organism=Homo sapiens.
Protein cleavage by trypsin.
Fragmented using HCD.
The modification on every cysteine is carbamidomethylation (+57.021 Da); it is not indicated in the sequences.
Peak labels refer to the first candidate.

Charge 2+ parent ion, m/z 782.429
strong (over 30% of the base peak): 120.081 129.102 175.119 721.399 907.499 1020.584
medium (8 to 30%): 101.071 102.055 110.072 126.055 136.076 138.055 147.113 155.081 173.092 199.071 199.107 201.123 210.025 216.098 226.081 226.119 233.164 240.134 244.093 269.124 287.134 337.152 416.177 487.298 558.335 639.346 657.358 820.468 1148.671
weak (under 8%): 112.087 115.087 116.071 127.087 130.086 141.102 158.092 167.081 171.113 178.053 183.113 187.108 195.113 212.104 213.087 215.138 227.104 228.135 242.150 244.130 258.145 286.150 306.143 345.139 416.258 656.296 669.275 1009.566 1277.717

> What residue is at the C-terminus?
Arginine, symbol R.

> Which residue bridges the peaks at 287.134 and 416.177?
The gap equals 129.043 and corresponds to glutamate (E), which has a residue mass of 129.043.

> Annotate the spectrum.
mz,ion
175.119,y1 +R
416.258,y3 +LQ
487.298,y4 +A
558.335,y5 +A
721.399,y6 +Y
820.468,y7 +V
907.499,y8 +S
1020.584,y9 +L
1148.671,y10 +K
1277.717,y11 +E
173.092,b2 +AT
287.134,b3 +N
416.177,b4 +E
657.358,b6 +KL
158.092,y1-NH3
286.150,y2-NH3
155.081,b2-H2O
269.124,b3-H2O
639.346,b6-H2O
183.113,int. LS-H2O
187.108,int. SV
201.123,int. LS
216.098,int. TN
226.081,int. NE-H2O
240.134,int. EK-H2O
242.150,int. LQ
244.093,int. NE
258.145,int. EK
306.143,int. YAA
345.139,int. TNE
101.071,Q immonium
102.055,E immonium
112.087,R-NH3 immonium
136.076,Y immonium

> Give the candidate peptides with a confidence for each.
{"ATNEKLSVYAALQR": 0.99}

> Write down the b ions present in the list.
b2, b3, b4 and b6.

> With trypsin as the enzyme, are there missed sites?
Missed cleavages: 1; C-terminal to K5.

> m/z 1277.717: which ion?
mz=1277.717; ion=y11; description=the last 11 residues (EKLSVYAALQR), charge 1+

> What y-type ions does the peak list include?
y1, y3, y4, y5, y6, y7, y8, y9, y10 and y11.